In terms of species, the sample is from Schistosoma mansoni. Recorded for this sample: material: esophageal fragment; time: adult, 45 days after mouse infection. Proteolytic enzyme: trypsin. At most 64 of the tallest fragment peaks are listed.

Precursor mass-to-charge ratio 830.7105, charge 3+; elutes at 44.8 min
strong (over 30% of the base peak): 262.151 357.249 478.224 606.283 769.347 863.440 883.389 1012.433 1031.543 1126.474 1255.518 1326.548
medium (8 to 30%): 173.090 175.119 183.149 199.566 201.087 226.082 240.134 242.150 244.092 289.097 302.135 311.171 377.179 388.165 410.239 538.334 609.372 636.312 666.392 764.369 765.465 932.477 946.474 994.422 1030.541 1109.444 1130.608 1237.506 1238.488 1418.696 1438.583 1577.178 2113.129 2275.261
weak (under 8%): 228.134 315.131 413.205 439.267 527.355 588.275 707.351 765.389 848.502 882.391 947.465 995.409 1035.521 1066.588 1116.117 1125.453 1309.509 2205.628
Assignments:
- 175.119: y1 +R
- 262.151: y2 +S
- 377.179: y3 +D
- 478.224: y4 +T
- 606.283: y5 +Q
- 769.347: y6 +Y
- 883.389: y7 +N
- 1012.433: y8 +E
- 1126.474: y9 +N
- 1255.518: y10 +E
- 1326.548: y11 +A
- 636.312: b5
- 707.351: b6 +A
- 764.369: b7 +G
- 863.440: b8 +V
- 1035.521: b10 +TA
- 588.275: y5-H2O
- 994.422: y8-H2O
- 995.409: y8-NH3
- 1109.444: y9-NH3
- 1237.506: y10-H2O
- 1238.488: y10-NH3
- 1438.583: y12-NH3
- 240.134: b2-NH3
- 439.267: b4-H3PO4
- 538.334: b5-H3PO4
- 609.372: b6-H3PO4
- 666.392: b7-H3PO4
- 765.465: b8-H3PO4
- 946.474: b9-H2O
- 947.465: b9-NH3
- 1066.588: b11-H3PO4
- 173.090: internal TA
- 201.087: internal AE
- 226.082: internal EN-H2O
- 228.134: internal VAG
- 244.092: internal EN
- 302.135: internal TAE
- 315.131: internal AEN
Possible identities:
#1 KQS[Phospho]IVAGVTAEAENENYQTDSR | 98%
Chemical formula: C99H161N30O43P
Theoretical neutral mass: 2489.1071 Da
Precursor mass error: +1.0 ppm
Explained intensity: 74%
Cleavages seen: 16 of 21
Neutral mass: 2489.110 Da